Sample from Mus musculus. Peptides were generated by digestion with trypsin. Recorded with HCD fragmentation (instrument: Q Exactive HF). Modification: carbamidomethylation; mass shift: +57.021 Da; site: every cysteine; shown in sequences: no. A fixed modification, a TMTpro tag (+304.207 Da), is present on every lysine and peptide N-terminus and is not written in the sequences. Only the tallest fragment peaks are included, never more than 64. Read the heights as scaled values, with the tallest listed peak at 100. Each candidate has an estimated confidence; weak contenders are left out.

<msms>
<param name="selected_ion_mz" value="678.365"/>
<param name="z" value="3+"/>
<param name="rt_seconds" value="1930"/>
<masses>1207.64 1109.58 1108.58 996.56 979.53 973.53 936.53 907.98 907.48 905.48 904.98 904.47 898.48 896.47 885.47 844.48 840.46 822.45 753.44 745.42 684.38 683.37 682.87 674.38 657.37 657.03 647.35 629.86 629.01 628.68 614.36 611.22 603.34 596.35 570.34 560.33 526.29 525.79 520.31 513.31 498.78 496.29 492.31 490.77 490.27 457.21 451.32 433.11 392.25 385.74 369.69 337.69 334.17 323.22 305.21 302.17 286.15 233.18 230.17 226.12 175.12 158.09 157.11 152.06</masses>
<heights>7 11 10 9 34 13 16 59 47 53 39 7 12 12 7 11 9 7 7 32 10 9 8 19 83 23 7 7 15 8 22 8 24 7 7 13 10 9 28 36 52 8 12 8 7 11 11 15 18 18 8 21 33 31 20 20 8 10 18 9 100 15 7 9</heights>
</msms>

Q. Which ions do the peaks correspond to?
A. y1 175.12, y4 513.31, y5 614.36, y6++ 385.74, y8 996.56, y8++ 498.78, b1 392.25, b2 520.31, y1-H2O 157.11, y1-NH3 158.09, y2-NH3 286.15, y4-NH3 496.29, y5-H2O 596.35, y6-NH3 753.44, y8-NH3 979.53, y8-NH3++ 490.27, y9-NH3 1108.58, y10-NH3 1207.64, b3-CH4SO 603.34, b4-CH4SO 674.38, b5-CH4SO 745.42, b6-CH4SO 844.48, b7-CH4SO 973.53, a2 492.31, parent-CH4SO+++ 657.03, tag ion 305.21, y8-NH3++ isotope 490.77, y9-NH3 isotope 1109.58

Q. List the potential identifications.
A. SQM(ox)AAVEPERTPLQR
ID confidence: almost certain